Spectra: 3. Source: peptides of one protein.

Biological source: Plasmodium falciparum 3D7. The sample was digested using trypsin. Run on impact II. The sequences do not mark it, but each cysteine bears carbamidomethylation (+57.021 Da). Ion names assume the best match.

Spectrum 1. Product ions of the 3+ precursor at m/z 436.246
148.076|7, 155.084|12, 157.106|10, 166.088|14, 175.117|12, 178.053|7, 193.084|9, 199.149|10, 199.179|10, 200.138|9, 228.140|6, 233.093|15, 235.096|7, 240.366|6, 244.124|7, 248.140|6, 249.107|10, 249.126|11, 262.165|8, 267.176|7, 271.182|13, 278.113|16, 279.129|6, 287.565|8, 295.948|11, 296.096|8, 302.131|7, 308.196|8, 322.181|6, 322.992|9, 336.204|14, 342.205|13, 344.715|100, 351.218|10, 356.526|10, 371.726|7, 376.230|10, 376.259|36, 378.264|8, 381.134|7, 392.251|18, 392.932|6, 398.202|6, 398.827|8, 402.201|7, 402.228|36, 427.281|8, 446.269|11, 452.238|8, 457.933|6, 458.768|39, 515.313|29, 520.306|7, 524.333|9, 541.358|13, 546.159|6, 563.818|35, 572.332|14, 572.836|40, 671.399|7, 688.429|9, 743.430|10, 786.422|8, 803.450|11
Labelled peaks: y1 (175.117), y4 (541.358), y4 2+ (271.182), y5 (688.429), y5 2+ (344.715), y6 (803.450), y6 2+ (402.228), y7 2+ (458.768), y8 2+ (515.313), y9 2+ (572.332), b2 (278.113), y1-H2O (157.106), y3-NH3 (427.281), y4-NH3 (524.333), y5-NH3 (671.399), y5-NH3 2+ (336.204), y6-NH3 (786.422), y9-NH3 2+ (563.818), int(LID) (342.205)
Peptide call: YNLIDFPLRR
Certainty: very high

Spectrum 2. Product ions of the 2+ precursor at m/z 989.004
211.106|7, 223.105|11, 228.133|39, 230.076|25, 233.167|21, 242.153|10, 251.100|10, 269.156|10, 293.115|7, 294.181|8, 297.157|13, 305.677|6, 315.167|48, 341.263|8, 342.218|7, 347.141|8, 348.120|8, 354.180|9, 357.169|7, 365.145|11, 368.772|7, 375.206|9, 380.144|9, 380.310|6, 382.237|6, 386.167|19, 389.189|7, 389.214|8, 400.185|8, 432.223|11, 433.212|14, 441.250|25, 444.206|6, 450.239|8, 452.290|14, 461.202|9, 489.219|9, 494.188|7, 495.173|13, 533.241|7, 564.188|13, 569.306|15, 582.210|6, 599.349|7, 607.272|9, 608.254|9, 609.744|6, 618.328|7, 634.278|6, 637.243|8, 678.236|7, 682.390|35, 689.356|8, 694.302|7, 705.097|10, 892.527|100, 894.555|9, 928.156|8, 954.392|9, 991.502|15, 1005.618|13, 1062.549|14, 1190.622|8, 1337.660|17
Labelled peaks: y2 (294.181), y3 (441.250), y4 (569.306), y5 (682.390), y7 (892.527), y8 (1005.618), b2 (228.133), b3 (315.167), b5 (607.272), b6 (694.302), b2-NH3 (211.106), b3-H2O (297.157), b4-NH3 (461.202), b8-H2O (954.392), int(YE) (293.115), int(NSY) (365.145), int(SYE) (380.144), int(PIIQ) (452.290), int(NSYE) (494.188), int(YESD) (495.173)
Peptide call: LNSYESDYIPIIQFFK
Certainty: very high

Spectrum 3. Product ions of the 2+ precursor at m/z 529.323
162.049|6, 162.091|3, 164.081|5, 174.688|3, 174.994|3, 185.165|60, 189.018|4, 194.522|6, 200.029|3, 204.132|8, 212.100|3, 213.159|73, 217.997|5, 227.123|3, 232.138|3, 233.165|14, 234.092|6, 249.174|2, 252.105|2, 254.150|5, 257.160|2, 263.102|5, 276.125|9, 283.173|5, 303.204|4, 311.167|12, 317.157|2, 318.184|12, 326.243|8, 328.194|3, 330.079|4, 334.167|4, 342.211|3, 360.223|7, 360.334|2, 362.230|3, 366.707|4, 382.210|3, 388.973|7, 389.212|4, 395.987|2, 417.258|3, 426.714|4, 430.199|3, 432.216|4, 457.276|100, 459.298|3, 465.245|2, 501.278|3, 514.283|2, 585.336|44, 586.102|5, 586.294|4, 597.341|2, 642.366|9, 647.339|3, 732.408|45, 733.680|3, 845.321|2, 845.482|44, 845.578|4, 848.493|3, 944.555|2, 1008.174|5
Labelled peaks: y2 (204.132), y3 (303.204), y4 (360.223), y5 (457.276), y7 (585.336), y8 (732.408), y8 2+ (366.707), y9 (845.482), y10 (944.555), b2 (213.159), b3 (326.243), y4-H2O (342.211), a2 (185.165), int(PGV) (254.150)
Peptide call: IVLFGAPGVGK
Certainty: very high

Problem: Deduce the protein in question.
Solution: GTP:AMP phosphotransferase (GAK, Q8I1T1).

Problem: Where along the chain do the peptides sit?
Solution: IVLFGAPGVGK (3-13), LNSYESDYIPIIQFFK (179-194), YNLIDFPLRR (198-207).

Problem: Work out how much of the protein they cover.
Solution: Of 229 residues, they cover 37 (16%).